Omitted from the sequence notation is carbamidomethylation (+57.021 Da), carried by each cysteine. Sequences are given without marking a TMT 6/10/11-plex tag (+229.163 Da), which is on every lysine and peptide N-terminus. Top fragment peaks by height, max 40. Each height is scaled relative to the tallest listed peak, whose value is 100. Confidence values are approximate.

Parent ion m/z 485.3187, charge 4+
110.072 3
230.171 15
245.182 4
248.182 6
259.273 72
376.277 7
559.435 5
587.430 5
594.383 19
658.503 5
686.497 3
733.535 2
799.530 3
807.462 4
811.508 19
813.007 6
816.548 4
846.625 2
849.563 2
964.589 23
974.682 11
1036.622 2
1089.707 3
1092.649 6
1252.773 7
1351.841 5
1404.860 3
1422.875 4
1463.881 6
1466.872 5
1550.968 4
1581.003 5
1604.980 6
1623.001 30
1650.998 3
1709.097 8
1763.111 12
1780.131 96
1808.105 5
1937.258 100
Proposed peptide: KVYDQLKK
Match confidence: confident
Modifications: only the fixed ones
Elemental formula: C79[13C]16H160N16[15N]4O21
Mass error: -1.4 ppm
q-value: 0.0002
Order not fixed by the main ion series: none
Explained peaks:
110.072 3 unassigned
230.171 15 intact tag
245.182 4 y2^3
248.182 6 unassigned
259.273 72 unassigned
376.277 7 y1
559.435 5 a1
587.430 5 b1
594.383 19 unassigned
658.503 5 a2
686.497 3 b2
733.535 2 y2
799.530 3 unassigned
807.462 4 unassigned
811.508 19 unassigned
813.007 6 unassigned
816.548 4 unassigned
846.625 2 y3
849.563 2 b3
964.589 23 b4
974.682 11 y4
1036.622 2 unassigned
1089.707 3 y5
1092.649 6 b5
1252.773 7 y6
1351.841 5 y7
1404.860 3 unassigned
1422.875 4 unassigned
1463.881 6 unassigned
1466.872 5 unassigned
1550.968 4 unassigned
1581.003 5 unassigned
1604.980 6 unassigned
1623.001 30 unassigned
1650.998 3 unassigned
1709.097 8 unassigned
1763.111 12 unassigned
1780.131 96 unassigned
1808.105 5 unassigned
1937.258 100 unassigned

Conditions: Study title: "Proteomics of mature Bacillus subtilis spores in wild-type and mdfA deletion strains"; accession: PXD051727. Taxonomy: Bacillus subtilis PY79. The sample: strain: PY79; material: mature spores; extract: high pH reversed-phase peptide fraction; fraction: 7. Digestion protease: trypsin. Spectra were acquired on Orbitrap Fusion.